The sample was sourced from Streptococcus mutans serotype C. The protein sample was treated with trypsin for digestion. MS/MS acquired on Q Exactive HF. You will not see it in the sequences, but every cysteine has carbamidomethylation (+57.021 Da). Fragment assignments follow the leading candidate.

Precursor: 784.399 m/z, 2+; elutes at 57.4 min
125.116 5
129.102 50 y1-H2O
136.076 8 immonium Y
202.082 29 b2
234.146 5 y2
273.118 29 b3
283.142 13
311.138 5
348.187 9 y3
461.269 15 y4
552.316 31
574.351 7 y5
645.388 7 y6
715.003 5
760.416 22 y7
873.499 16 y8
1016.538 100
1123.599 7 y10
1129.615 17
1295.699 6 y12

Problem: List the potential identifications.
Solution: SNAATSYIN(deam)AIINSK [99%]

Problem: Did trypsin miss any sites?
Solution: No missed cleavages.

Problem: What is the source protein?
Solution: Glucan-binding protein B (gbpB, D9N521), residues 114 to 128 (not unique: other genes encoding it, 5).

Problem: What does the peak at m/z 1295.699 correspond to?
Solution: At m/z 1295.699: y12, corresponding to the last 12 residues (ATSYINAIINSK), charge 1+.